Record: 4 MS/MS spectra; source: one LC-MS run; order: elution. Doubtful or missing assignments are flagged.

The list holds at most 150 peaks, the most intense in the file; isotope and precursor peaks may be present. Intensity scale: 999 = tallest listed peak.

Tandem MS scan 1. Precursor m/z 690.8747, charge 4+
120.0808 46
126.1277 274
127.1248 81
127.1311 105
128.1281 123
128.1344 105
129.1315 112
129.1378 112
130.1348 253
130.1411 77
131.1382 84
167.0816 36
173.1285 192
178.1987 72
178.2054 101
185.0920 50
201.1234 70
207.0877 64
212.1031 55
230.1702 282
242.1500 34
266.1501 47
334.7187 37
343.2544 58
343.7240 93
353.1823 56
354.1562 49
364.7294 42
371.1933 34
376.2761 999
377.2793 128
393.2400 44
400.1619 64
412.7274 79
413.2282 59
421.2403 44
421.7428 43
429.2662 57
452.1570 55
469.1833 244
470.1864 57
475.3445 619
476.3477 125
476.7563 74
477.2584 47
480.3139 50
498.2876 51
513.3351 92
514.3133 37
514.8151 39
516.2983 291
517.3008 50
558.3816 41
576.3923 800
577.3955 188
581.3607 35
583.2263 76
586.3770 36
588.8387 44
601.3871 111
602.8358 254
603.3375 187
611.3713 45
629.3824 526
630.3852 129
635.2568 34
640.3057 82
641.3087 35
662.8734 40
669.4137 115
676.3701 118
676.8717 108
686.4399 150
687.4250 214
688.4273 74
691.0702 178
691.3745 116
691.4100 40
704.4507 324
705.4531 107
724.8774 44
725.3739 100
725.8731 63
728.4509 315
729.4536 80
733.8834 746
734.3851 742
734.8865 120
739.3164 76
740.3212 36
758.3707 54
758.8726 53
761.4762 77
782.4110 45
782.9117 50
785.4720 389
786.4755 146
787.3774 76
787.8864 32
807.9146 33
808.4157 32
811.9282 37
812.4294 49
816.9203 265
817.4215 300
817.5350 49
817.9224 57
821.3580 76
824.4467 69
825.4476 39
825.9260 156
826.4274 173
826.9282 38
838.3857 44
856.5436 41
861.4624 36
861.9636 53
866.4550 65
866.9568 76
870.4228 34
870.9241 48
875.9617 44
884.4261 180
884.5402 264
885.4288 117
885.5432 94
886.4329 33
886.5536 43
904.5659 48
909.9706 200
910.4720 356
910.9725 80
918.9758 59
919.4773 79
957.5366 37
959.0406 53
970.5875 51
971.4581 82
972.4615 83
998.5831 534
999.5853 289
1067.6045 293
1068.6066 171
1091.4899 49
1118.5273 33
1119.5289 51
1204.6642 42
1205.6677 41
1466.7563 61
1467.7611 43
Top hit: [TMT6plex]-AGASIVGVNC[Carbamidomethyl]H[Oxidation]FDPSVSLQTVK[TMT6plex]
Reliability: 50%
Could also be: [TMT6plex]-AGASIVGVNC[Carbamidomethyl]HFDP[Oxidation]SVSLQTVK[TMT6plex] (20%); something else (30%)
Fragment matches for the leading candidate: {"376.2761": "y1 +K[TMT6plex]", "475.3445": "y2 +V", "576.3923": "y3 +T", "704.4507": "y4 +Q", "817.5350": "y5 +L", "904.5659": "y6 +S", "429.2662": "b3 +[TMT6plex]-AGA", "516.2983": "b4 +S", "629.3824": "b5 +I", "728.4509": "b6 +V", "785.4720": "b7 +G", "884.5402": "b8 +V", "998.5831": "b9 +N", "558.3816": "y3-H2O", "686.4399": "y4-H2O", "687.4250": "y4-NH3", "343.7240": "y4-H2O 2+", "498.2876": "b4-H2O", "611.3713": "b5-H2O", "870.4228": "b15-H2O 2+", "601.3871": "a5", "856.5436": "a8", "970.5875": "a9", "167.0816": "int(PS-H2O)", "173.1285": "int(SI-CO)", "185.0920": "int(PS)", "201.1234": "int(SI)", "242.1500": "int(LQ)", "371.1933": "int(PSVS)", "120.0808": "imm(F)", "230.1702": "tag ion", "126.1277": "tag reporter", "127.1248": "tag reporter", "127.1311": "tag reporter", "128.1281": "tag reporter", "128.1344": "tag reporter", "129.1315": "tag reporter", "129.1378": "tag reporter", "130.1348": "tag reporter", "130.1411": "tag reporter", "131.1382": "tag reporter", "377.2793": "y1 M+1", "476.3477": "y2 M+1", "517.3008": "b4 M+1", "577.3955": "y3 M+1", "630.3852": "b5 M+1", "688.4273": "y4-NH3 M+1", "705.4531": "y4 M+1", "729.4536": "b6 M+1", "786.4755": "b7 M+1", "870.9241": "b15-H2O 2+ M+1", "885.5432": "b8 M+1", "886.5536": "b8 M+2", "999.5853": "b9 M+1"}

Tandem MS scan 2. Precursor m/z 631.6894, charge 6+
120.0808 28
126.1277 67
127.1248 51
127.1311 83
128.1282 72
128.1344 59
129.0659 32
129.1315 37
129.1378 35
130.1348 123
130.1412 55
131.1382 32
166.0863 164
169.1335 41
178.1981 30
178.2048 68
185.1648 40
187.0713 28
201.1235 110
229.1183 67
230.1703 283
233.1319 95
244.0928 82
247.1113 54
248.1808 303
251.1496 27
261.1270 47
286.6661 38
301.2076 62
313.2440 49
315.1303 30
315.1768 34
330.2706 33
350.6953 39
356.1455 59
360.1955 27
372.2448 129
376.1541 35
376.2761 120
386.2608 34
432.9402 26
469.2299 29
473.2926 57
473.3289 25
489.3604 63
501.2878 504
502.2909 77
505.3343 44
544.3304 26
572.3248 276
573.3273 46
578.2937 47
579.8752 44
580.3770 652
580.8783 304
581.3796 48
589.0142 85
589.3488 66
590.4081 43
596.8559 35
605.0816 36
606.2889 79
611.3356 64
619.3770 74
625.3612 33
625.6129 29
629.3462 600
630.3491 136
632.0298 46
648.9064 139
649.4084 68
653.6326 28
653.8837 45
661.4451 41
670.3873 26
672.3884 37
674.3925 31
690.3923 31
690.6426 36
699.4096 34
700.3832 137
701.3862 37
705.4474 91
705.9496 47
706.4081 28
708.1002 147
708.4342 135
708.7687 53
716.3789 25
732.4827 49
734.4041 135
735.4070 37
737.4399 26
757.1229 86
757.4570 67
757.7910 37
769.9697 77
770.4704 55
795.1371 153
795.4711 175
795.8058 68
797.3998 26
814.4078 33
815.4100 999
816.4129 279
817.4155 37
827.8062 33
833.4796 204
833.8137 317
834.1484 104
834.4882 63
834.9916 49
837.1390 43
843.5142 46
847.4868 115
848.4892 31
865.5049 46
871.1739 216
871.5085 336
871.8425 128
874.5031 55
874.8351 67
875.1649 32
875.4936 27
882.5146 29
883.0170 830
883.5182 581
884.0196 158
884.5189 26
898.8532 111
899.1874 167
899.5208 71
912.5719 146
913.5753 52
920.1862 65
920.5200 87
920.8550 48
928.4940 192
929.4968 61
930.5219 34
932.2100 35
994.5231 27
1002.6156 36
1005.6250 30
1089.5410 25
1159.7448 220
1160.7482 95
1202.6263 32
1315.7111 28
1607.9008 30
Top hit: [TMT6plex]-AAEAGADLVM[Oxidation]LDNFK[TMT6plex]PEELHPTAATLK[TMT6plex]AR at M+2
Reliability: 85%
Could also be: something else (15%)
Modified residues: a TMT 6/10/11-plex tag on the N-terminus, oxidation on M10, a TMT 6/10/11-plex tag on K15 and a TMT 6/10/11-plex tag on K27
Calculated monoisotopic mass: 3782.0645 Da
Bond coverage: 9 of 28
Protein: Nicotinate-nucleotide pyrophosphorylase [carboxylating] (Qprt, Q91X91)
Fragment matches: {"833.4796": "y13 2+", "301.2076": "b1 +[TMT6plex]-A", "372.2448": "b2 +A", "501.2878": "b3 +E", "572.3248": "b4 +A", "629.3462": "b5 +G", "700.3832": "b6 +A", "815.4100": "b7 +D", "928.4940": "b8 +L", "611.3356": "b5-H2O", "797.3998": "b7-H2O", "473.2926": "a3", "544.3304": "a4", "672.3884": "a6", "244.0928": "int(GAD)", "315.1303": "int(AGAD)", "356.1455": "int(PEE)", "360.1955": "int(LVM[Oxidation])", "376.1541": "int(M[Oxidation]LD)", "469.2299": "int(PEEL)", "606.2889": "int(PEELH)", "619.3770": "int(NFK[TMT6plex])", "734.4041": "int(DNFK[TMT6plex])", "120.0808": "imm(F)", "230.1703": "tag ion", "126.1277": "tag reporter", "127.1248": "tag reporter", "127.1311": "tag reporter", "128.1282": "tag reporter", "128.1344": "tag reporter", "129.1315": "tag reporter", "129.1378": "tag reporter", "130.1348": "tag reporter", "130.1412": "tag reporter", "131.1382": "tag reporter", "502.2909": "b3 M+1", "573.3273": "b4 M+1", "630.3491": "b5 M+1", "701.3862": "b6 M+1", "735.4070": "int(DNFK[TMT6plex]) M+1", "816.4129": "b7 M+1", "817.4155": "b7 M+2", "929.4968": "b8 M+1"}

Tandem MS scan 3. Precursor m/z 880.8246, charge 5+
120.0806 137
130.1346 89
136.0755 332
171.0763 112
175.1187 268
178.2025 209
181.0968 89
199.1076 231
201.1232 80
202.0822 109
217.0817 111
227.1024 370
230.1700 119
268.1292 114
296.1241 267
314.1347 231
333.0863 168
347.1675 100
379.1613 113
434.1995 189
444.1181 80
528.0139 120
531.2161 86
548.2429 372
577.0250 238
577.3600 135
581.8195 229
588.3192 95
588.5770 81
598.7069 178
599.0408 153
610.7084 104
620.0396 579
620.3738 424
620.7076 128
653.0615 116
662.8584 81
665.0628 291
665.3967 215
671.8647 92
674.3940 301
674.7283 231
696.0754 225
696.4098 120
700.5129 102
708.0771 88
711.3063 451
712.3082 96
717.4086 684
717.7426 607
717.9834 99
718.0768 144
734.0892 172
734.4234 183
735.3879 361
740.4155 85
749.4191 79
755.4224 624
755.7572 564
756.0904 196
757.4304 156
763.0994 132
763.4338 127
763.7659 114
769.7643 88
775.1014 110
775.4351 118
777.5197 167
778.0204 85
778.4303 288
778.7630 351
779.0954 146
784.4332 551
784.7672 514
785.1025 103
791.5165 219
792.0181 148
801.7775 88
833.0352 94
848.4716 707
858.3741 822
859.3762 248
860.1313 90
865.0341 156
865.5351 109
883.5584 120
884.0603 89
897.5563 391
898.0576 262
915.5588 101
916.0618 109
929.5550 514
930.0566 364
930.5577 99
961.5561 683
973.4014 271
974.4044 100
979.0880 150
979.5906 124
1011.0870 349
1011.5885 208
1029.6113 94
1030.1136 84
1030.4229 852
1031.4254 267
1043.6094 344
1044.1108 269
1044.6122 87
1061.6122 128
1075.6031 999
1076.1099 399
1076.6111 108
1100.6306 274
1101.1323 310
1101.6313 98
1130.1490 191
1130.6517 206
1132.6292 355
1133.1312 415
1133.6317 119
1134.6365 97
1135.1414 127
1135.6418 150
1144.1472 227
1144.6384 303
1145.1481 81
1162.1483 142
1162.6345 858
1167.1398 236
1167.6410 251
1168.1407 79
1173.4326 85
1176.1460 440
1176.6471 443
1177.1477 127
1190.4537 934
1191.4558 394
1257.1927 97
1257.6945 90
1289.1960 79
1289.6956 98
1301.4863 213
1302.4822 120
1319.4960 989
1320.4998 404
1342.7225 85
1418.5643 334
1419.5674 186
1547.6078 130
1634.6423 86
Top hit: [TMT6plex]-IK[TMT6plex]PTRPLGLFM[Oxidation]EYENSPESTSEVEC[Carbamidomethyl]GDFYNSGDR at M+1
Reliability: 99%
Modified residues: a TMT 6/10/11-plex tag on the N-terminus, a TMT 6/10/11-plex tag on K2, oxidation on M11 and carbamidomethylation on C25
Calculated monoisotopic mass: 4398.0826 Da
Bond coverage: 23 of 33
Protein: Acyl-coenzyme A synthetase ACSM1, mitochondrial (Acsm1, Q91VA0)
Fragment matches: {"175.1187": "y1 +R", "347.1675": "y3 +GD", "434.1995": "y4 +S", "548.2429": "y5 +N", "711.3063": "y6 +Y", "858.3741": "y7 +F", "973.4014": "y8 +D", "1030.4229": "y9 +G", "1190.4537": "y10 +C[Carbamidomethyl]", "1319.4960": "y11 +E", "1418.5643": "y12 +V", "1547.6078": "y13 +E", "1634.6423": "y14 +S", "700.5129": "b2 +[TMT6plex]-IK[TMT6plex]", "717.9834": "b9 2+", "791.5165": "b10 2+ +F", "528.0139": "b10 3+", "865.0341": "b11 2+ +M[Oxidation]", "577.0250": "b11 3+", "929.5550": "b12 2+ +E", "620.0396": "b12 3+", "1011.0870": "b13 2+ +Y", "674.3940": "b13 3+", "1075.6031": "b14 2+ +E", "717.4086": "b14 3+", "1132.6292": "b15 2+ +N", "755.4224": "b15 3+", "1176.1460": "b16 2+ +S", "784.4332": "b16 3+", "1289.1960": "b18 2+ +PE", "531.2161": "y5-NH3", "1173.4326": "y10-NH3", "1301.4863": "y11-H2O", "1167.1398": "b16-H2O 2+", "181.0968": "int(PT-H2O)", "199.1076": "int(PT)", "202.0822": "int(NS)", "217.0817": "int(ES)", "227.1024": "int(PE)", "296.1241": "int(SPE-H2O)", "314.1347": "int(SPE)", "333.0863": "int(C[Carbamidomethyl]GD)", "120.0806": "imm(F)", "136.0755": "imm(Y)", "230.1700": "tag ion", "130.1346": "tag reporter", "577.3600": "b11 3+ M+1", "620.3738": "b12 3+ M+1", "620.7076": "b12 3+ M+2", "674.7283": "b13 3+ M+1", "712.3082": "y6 M+1", "717.7426": "b14 3+ M+1", "718.0768": "b14 3+ M+2", "755.7572": "b15 3+ M+1", "756.0904": "b15 3+ M+2", "784.7672": "b16 3+ M+1", "785.1025": "b16 3+ M+2", "792.0181": "b10 2+ M+1", "859.3762": "y7 M+1", "865.5351": "b11 2+ M+1", "930.0566": "b12 2+ M+1", "930.5577": "b12 2+ M+2", "974.4044": "y8 M+1", "1011.5885": "b13 2+ M+1", "1031.4254": "y9 M+1", "1076.1099": "b14 2+ M+1", "1076.6111": "b14 2+ M+2", "1133.1312": "b15 2+ M+1", "1133.6317": "b15 2+ M+2", "1167.6410": "b16-H2O 2+ M+1", "1168.1407": "b16-H2O 2+ M+2", "1176.6471": "b16 2+ M+1", "1177.1477": "b16 2+ M+2", "1191.4558": "y10 M+1", "1289.6956": "b18 2+ M+1", "1302.4822": "y11-H2O M+1", "1320.4998": "y11 M+1", "1419.5674": "y12 M+1"}

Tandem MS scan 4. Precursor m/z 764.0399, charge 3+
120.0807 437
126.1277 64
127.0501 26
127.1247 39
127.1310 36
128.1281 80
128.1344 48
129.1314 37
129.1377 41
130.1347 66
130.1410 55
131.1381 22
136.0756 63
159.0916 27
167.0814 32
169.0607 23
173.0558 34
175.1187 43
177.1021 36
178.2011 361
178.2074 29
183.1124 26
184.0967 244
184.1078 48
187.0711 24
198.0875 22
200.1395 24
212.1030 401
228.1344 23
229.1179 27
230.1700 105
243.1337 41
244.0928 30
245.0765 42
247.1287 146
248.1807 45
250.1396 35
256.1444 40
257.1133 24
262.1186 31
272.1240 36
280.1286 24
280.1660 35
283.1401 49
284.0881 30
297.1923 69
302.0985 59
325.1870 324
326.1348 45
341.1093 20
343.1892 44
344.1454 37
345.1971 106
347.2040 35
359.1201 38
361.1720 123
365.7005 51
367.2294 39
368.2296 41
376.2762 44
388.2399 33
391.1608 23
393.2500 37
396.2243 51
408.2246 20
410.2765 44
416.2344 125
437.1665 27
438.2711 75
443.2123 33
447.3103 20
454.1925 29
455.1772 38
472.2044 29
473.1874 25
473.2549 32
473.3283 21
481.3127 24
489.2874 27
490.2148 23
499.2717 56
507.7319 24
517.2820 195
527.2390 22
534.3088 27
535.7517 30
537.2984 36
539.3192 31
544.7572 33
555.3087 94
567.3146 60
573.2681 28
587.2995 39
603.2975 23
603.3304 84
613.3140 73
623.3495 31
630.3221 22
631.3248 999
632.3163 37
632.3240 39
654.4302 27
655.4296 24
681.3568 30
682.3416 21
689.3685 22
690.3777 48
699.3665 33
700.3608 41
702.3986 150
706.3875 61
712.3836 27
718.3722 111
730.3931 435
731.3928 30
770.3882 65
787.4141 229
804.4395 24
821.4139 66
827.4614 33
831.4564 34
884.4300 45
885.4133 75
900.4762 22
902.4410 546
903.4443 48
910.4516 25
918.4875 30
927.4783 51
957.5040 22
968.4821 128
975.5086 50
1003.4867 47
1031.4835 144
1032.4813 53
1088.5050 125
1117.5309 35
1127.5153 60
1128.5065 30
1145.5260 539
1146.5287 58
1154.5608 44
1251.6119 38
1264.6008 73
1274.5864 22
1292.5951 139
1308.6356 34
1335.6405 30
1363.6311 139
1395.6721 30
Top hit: [TMT6plex]-HTSYISGPWFDM[Oxidation]YLTAR
Reliability: 85%
Could also be: something else (15%)
Modified residues: a TMT 6/10/11-plex tag on the N-terminus and oxidation on M12
Calculated monoisotopic mass: 2289.1091 Da
Bond coverage: 11 of 16
Protein: Carnitine O-palmitoyltransferase 2, mitochondrial (Cpt2, P52825)
Fragment matches: {"175.1187": "y1 +R", "347.2040": "y3 +TA", "623.3495": "y5 +YL", "770.3882": "y6 +M[Oxidation]", "885.4133": "y7 +D", "443.2123": "y7 2+", "367.2294": "b1 +[TMT6plex]-H", "555.3087": "b3 +TS", "718.3722": "b4 +Y", "831.4564": "b5 +I", "416.2344": "b5 2+", "918.4875": "b6 +S", "975.5086": "b7 +G", "706.3875": "y6-CH4SO", "821.4139": "y7-CH4SO", "968.4821": "y8-CH4SO", "1154.5608": "y9-CH4SO", "1251.6119": "y10-CH4SO", "1308.6356": "y11-CH4SO", "1395.6721": "y12-CH4SO", "537.2984": "b3-H2O", "700.3608": "b4-H2O", "900.4762": "b6-H2O", "957.5040": "b7-H2O", "690.3777": "a4", "120.0807": "imm(F)", "136.0756": "imm(Y)", "159.0916": "imm(W)", "230.1700": "tag ion", "126.1277": "tag reporter", "127.1247": "tag reporter", "127.1310": "tag reporter", "128.1281": "tag reporter", "128.1344": "tag reporter", "129.1314": "tag reporter", "129.1377": "tag reporter", "130.1347": "tag reporter", "130.1410": "tag reporter", "131.1381": "tag reporter"}

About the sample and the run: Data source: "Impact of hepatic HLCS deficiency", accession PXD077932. The biological material was derived from Mus musculus. Sample details: run type: fraction series; material: liver; genotype: Hlcs floxed; time: 24 h fasted; tmt mix: eGFP-injected control and iCre-injected Hlcs liver knockout; fraction: 9. Digested with trypsin. The peptide ions were fragmented by HCD; the mass spectrometer was Orbitrap Fusion Lumos.